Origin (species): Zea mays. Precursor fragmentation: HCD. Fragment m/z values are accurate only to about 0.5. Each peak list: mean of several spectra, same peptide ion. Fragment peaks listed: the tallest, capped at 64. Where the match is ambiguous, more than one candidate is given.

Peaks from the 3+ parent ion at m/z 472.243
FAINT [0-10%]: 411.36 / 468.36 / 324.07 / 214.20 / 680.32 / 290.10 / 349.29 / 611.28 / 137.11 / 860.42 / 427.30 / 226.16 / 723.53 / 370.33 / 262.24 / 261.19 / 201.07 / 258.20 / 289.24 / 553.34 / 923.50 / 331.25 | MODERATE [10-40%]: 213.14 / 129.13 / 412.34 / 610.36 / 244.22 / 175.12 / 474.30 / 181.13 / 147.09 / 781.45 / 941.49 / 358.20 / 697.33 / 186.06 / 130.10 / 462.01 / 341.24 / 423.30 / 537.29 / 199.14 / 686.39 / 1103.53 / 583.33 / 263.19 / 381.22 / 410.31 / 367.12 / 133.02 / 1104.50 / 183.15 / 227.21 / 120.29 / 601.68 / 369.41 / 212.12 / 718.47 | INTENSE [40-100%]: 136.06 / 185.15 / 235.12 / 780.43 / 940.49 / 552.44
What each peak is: 129.13: y(1)-18, 136.06: immonium Y, 147.09: y(1), 185.15: a(2), 213.14: b(2), 226.16: y(2)-18, 227.21: y(2)-17, 244.22: y(2), 341.24: y(3)-17, 358.20: y(3), 552.44: y(9)^2, 610.36: y(5), 611.28: y(5) M+1, 723.53: y(6), 780.43: y(7), 781.45: y(7) M+1, 940.49: y(8), 941.49: y(8) M+1, 1103.53: y(9), 1104.50: y(9) M+1
Peptide call: VLVYC[+57.0215]GLHDNPK
Conf.: near certain, 99%
Formula: C63H99N17O18S
Intensity explained: 51%